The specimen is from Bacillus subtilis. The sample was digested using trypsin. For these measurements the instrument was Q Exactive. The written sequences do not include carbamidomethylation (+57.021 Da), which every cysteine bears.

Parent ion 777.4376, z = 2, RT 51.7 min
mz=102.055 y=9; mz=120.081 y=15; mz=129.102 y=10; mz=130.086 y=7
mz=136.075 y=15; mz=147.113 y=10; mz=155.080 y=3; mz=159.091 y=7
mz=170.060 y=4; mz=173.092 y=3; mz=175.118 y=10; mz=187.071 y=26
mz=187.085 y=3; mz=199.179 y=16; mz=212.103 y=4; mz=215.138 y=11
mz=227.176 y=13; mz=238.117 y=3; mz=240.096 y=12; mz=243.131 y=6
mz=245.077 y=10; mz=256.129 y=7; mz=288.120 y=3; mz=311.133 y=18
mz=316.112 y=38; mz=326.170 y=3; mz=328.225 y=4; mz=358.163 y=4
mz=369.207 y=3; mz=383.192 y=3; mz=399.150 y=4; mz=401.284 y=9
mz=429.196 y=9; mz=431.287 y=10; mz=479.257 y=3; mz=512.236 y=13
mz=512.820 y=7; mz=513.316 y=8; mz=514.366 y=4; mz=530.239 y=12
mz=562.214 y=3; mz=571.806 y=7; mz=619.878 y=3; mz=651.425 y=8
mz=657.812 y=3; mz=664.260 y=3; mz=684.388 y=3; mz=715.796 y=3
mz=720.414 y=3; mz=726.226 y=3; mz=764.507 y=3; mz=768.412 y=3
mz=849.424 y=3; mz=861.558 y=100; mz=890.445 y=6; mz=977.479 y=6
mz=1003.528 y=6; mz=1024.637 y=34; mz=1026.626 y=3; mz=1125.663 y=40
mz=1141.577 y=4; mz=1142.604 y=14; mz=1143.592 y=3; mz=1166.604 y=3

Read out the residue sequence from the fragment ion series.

Precursor m/z 777.4376, charge 2+, neutral mass 1552.861 Da.

The y series goes from the C-terminus, and its starting value is water plus a proton (19.018):
y1 175.118: +156.100 = R
y3 401.284: +226.166 = maybe L/I + L/I
y4 514.366: +113.082 = L/I
y5 651.425: +137.059 = H
y6 764.507: +113.082 = L/I
y7 861.558: +97.051 = P
y8 1024.637: +163.079 = Y
Interval from the last y ion to the full peptide (MH+): 529.23 = an open gap

From a start of one proton (1.007), the b ions read from the N-terminal end:
b? 187.071: +186.064 = maybe W, or A + D, or E + G; order not shown
b? 316.112: +129.041 = E
b? 429.196: +113.084 = L/I
b? 530.239: +101.043 = T

What the steps support is (186.064 Da)ELTYPLHL(226.166 Da)R; they leave the rest open. L is written for L/I.

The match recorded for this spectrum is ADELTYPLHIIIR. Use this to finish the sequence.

Gap 186.064 -> AD (186.064)
Gap 226.166 -> II (226.168)
The whole peptide comes to 1552.861 Da, against 1552.861 measured.

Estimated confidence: very strong
Annotation: immonium E = 102.06, immonium Y = 136.08, y1 = 175.12, b2 = 187.07, int II-CO = 199.18, int LT = 215.14, int II = 227.18, int EL = 243.13, int DE = 245.08, a3 = 288.12, b3 = 316.11, y3 = 401.28, b4 = 429.20, y7^2 = 431.29, b5-H2O = 512.24, y8^2 = 512.82, y4 = 514.37, b5 = 530.24, y10^2 = 619.88, y5 = 651.43, y11^2 = 684.39, y6 = 764.51, p-H2O^2 = 768.41, y7 = 861.56, y8 = 1024.64, y9 = 1125.66